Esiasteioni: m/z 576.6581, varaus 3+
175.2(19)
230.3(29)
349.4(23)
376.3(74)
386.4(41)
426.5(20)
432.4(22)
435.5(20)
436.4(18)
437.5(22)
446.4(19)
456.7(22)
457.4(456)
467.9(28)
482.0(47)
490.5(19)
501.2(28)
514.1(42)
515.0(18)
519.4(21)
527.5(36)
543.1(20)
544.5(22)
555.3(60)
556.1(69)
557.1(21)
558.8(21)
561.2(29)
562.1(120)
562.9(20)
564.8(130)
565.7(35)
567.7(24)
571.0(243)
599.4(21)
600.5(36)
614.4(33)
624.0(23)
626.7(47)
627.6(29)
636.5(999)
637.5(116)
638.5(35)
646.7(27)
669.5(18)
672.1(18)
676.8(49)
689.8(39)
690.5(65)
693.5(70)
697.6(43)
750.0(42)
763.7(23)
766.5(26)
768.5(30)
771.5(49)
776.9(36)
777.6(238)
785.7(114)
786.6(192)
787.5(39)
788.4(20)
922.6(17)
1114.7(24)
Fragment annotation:
| m/z | ion |
|---|---|
| 175.2 | y1 +R |
| 386.4 | y3 +PN |
| 457.4 | y4 +A |
| 693.5 | y14(2+) |
| 527.5 | b3 +[TMT6plex]-LLA |
| 626.7 | b4 +V |
| 697.6 | b5 +A |
| 435.5 | b7(2+) +AT |
| 519.4 | b9(2+) +AP |
| 636.5 | b11(2+) +PD[Cation:Na] |
| 777.6 | b14(2+) +APN |
| 571.0 | p-H2O(3+) |
Putative IDs:
  [TMT6plex]-LLAVAATAPPDAPNR plus a sodium ion in place of a proton (+21.982 Da), site not determined (confidence 90%)
From protein: Vinculin (Vcl, Q64727)
Protein's organism: Mus musculus

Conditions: Source organism: Mus musculus. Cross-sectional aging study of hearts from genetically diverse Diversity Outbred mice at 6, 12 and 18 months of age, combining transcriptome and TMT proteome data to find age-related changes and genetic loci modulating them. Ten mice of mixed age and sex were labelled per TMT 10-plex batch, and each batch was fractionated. Sample details: strain: Diversity Outbred; material: heart; mixed in run: 10 mice of ages 6, 12 and 18 months, both sexes. enzyme=trypsin. Acquired on Orbitrap Fusion with CID. Fragments were measured at unit resolution, so match them within 0.5 m/z.